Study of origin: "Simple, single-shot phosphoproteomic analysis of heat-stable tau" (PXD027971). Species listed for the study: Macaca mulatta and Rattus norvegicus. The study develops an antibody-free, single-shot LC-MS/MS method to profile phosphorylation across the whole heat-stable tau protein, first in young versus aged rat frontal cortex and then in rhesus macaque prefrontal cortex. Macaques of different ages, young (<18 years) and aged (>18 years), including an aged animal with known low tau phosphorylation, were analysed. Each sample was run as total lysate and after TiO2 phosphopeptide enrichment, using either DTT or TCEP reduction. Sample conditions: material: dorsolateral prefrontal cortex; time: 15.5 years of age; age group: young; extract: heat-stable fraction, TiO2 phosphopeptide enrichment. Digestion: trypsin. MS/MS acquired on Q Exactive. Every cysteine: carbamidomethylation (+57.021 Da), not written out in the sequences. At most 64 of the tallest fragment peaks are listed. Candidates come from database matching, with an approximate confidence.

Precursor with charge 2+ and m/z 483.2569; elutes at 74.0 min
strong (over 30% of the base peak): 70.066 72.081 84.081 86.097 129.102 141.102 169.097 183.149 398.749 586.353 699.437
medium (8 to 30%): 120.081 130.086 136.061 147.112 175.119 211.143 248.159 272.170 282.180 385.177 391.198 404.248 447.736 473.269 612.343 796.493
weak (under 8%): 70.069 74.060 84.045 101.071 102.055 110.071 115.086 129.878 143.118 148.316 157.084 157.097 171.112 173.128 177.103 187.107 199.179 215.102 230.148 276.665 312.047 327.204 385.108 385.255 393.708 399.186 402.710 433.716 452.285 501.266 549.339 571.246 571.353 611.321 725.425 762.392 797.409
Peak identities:
  70.066 immonium P
  72.081 immonium V
  74.060 immonium T
  84.081 immonium K-NH3
  86.097 immonium L/I
  129.102 y(1)-H2O+
  130.086 y(1)-NH3+
  141.102 a(2)+
  147.112 y(1)+
  157.097 int GV
  169.097 b(2)+
  183.149 int PI-CO
  211.143 int PI
  230.148 y(2)-H2O+
  248.159 y(2)+
  282.180 b(3)+
  398.749 y(8)-H3PO4++
  404.248 y(4)+
  447.736 y(8)++
  473.269 y(5)-H3PO4+
  571.246 y(5)+
  586.353 y(6)-H3PO4+
  699.437 y(7)-H3PO4+
  796.493 y(8)-H3PO4+
  797.409 y(7)+
Best candidate: APIIS(ph)GVTK
Chance of being right: 99%
Modifications: phosphorylation on S5
Molecular formula: C40H73N10O15P
Monoisotopic mass: 964.4994 Da
Explained intensity: 79%
Backbone bonds with an ion: 7 of 8
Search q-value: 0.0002